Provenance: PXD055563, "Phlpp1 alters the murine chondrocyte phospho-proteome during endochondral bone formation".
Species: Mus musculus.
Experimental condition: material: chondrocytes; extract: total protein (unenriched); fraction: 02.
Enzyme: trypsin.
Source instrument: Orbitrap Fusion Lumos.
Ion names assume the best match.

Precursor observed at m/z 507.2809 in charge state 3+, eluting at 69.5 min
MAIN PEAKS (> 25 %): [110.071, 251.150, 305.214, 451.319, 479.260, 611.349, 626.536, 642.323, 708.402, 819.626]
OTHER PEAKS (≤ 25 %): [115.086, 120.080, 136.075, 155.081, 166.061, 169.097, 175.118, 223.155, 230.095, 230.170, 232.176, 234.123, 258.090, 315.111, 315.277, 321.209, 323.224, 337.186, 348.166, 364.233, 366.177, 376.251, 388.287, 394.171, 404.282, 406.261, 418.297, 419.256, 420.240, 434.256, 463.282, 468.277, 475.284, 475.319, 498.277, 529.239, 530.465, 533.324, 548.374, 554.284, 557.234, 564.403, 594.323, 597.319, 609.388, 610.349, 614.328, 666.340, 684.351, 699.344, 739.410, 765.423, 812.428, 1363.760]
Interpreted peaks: y1 +K(tmtpro) (451.319) | y2 +C(cam) (611.349) | y3 +P (708.402) | y4 +G (765.423) | b2 +LH (251.150) | b3 +L (364.233) | b4 +D (479.260) | b5 +Y (642.323) | b7 +IG (812.428) | y2-NH3 (594.323) | a2 (223.155) | a5 (614.328) | int. GP (155.081) | int. PC(cam)-CO (230.095) | int. PC(cam) (258.090) | int. GPC(cam) (315.111) | int. HLD (366.177) | int. HLDY (529.239) | immonium H (110.071) | immonium Y (136.075) | whole tag (305.214)
Likeliest peptide: LHLDYIGPC(cam)K(tmtpro), 0.99
Modified residues: carbamidomethylation on C9 and a TMTpro tag on K10
Chemical formula: C63[13C]7H111N15[15N]2O18S
Calculated monoisotopic mass: 1518.8189 Da
Backbone bonds with an ion: 8 of 9
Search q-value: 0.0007
Protein match: SPARC (Sparc, P07214)
Position in protein: 140-149
Observed mass: 1518.821 Da
Order not fixed by the main ion series: L1-H2